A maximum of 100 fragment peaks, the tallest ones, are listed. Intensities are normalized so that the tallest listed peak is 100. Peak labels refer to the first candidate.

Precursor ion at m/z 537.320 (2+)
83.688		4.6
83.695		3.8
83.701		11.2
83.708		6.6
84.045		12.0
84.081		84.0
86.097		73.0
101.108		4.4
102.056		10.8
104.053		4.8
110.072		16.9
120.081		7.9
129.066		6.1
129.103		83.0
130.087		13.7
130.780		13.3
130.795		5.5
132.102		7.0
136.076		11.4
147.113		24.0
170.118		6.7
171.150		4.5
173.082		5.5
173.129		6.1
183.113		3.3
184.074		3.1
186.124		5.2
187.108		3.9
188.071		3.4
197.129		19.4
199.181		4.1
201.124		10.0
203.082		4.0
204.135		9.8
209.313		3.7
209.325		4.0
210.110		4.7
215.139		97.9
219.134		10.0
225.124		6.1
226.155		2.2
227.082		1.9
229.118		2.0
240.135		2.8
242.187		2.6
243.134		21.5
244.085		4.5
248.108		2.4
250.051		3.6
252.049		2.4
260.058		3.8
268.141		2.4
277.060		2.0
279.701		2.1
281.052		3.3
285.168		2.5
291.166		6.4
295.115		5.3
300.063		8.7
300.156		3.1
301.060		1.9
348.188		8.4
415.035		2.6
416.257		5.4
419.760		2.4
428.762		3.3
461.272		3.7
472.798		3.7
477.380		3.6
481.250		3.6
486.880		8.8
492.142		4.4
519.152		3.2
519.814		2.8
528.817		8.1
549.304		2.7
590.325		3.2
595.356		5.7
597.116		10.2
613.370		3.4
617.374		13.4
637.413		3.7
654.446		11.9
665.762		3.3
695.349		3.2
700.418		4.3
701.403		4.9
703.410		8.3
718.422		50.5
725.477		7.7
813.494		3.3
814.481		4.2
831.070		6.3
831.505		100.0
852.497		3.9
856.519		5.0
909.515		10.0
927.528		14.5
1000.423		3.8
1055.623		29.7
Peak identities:
* 147.11 = y1 +K
* 204.14 = y2 +G
* 291.17 = y3 +S
* 348.19 = y4 +G
* 461.27 = y5 +I
* 617.37 = y6 +R
* 718.42 = y7 +T
* 831.51 = y8 +L
* 416.26 = y8++
* 472.80 = y9++ +I
* 243.13 = b2 +EI
* 613.37 = b5 +LTR
* 927.53 = b9
* 129.10 = y1-H2O
* 130.09 = y1-NH3
* 186.12 = y2-H2O
* 187.11 = y2-NH3
* 700.42 = y7-H2O
* 813.49 = y8-H2O
* 814.48 = y8-NH3
* 225.12 = b2-H2O
* 595.36 = b5-H2O
* 852.50 = b8-H2O
* 909.52 = b9-H2O
* 102.06 = a1
* 215.14 = a2
* 84.05 = Imm-E-H2O
* 84.08 = Imm-K-NH3
* 86.10 = Imm-L/I
* 101.11 = Imm-K
Suggested sequence: EILTRIGSGK
How sure: 99%
Next best: nothing close
Modifications: none | Calculated mass: 1072.6241 Da | Share of listed intensity explained: 63% | Neutral mass: 1072.625 Da

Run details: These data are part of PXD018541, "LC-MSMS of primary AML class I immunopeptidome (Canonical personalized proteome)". The sample was taken from Homo sapiens. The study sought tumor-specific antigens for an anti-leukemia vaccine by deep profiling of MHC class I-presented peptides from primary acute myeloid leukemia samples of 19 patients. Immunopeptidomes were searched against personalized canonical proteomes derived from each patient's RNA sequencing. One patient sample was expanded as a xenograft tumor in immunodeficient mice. The sample: material: leukemic blasts; clinical group: acute myeloid leukemia; extract: MHC class I peptides. Prep note: protease digestion skipped. Spectra from Q Exactive HF.